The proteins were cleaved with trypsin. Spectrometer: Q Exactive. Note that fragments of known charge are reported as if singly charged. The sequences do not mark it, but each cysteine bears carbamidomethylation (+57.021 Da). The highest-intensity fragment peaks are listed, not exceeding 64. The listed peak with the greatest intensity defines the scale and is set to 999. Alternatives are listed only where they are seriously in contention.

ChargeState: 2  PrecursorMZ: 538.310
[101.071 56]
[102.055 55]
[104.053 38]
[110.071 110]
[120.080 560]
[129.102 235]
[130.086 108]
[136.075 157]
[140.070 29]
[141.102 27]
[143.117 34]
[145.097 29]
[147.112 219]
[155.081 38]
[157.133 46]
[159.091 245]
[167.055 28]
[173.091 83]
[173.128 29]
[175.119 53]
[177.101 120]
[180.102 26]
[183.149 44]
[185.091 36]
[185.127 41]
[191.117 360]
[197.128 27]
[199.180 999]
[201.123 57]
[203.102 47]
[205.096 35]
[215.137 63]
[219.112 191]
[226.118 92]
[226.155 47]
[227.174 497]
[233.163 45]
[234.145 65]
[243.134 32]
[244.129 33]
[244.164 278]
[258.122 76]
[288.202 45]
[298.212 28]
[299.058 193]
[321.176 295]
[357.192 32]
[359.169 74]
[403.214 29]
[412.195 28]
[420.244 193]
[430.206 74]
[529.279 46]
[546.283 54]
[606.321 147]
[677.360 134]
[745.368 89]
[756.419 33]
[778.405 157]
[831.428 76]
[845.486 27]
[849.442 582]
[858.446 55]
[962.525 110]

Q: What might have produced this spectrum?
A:
* ILATAWVSSK - 99%

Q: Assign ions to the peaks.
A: 199.180 a2 | 849.442 y8 | 227.174 b2 | 321.176 y3 | 159.091 imm. W | 129.102 y1-H2O | 147.112 y1 | 420.244 y4 | 778.405 y7 | 606.321 y5 | 677.360 y6 | 962.525 y9 | 130.086 y1-NH3 | 226.118 internal ATA-H2O | 173.091 internal AT | 258.122 internal AW | 831.428 y8-H2O | 430.206 internal ATAW | 359.169 internal TAW | 234.145 y2 | 157.133 internal LA-CO | 185.127 internal LA | 155.081 internal AT-H2O | 244.129 internal ATA | 357.192 internal AWV | 403.214 y4-NH3 | 145.097 internal AT-CO | 298.212 b3

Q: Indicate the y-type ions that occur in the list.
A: y1, y2, y3, y4, y5, y6, y7, y8 and y9.

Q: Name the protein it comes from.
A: Caj1 protein (DASC09_045940, A0AAV5QRA0, Saccharomycopsis crataegensis), residues 321 to 330.